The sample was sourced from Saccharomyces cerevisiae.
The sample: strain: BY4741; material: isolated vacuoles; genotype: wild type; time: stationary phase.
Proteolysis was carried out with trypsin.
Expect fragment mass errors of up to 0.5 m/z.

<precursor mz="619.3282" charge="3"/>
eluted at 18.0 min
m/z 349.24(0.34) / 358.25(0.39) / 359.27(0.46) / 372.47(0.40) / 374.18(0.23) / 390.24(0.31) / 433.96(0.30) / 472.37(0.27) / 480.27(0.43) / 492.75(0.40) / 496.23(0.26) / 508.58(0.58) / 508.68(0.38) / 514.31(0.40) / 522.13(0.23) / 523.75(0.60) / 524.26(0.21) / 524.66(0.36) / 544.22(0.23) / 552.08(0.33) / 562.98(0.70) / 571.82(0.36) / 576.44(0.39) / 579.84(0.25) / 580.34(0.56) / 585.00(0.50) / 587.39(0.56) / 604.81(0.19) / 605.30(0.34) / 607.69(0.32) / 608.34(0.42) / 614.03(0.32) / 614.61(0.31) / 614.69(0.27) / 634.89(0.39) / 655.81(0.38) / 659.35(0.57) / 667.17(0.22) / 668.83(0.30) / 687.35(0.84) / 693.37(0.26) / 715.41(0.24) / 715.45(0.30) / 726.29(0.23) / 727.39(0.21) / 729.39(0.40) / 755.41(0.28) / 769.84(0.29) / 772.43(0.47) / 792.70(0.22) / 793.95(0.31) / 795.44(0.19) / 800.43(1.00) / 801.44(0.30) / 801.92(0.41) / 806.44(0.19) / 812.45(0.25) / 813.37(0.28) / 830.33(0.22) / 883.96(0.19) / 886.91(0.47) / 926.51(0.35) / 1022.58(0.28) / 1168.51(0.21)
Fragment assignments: 359.27 [y3 +IAR] | 472.37 [y4 +L] | 587.39 [y5 +D] | 715.45 [y6 +Q] | 667.17 [y11^2] | 524.26 [b5] | 687.35 [b6 +Y] | 800.43 [b7 +I] | 514.31 [b9^2 +LN] | 812.45 [y7-17] | 883.96 [y15-18^2] | 801.44 [b7 M+1]
Proposed peptide: ASLHDYILNNQDLIAR, 0.99
PTMs: none | Elemental formula: C81H130N24O26 | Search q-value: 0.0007 | Source protein: Putative aldehyde dehydrogenase-like protein YHR039C (MSC7, P38694) | Location: 161-176 | Specificity: one end was not made by the enzyme | Order not shown by the fragments: A1-D5, L8-N9, I14-R16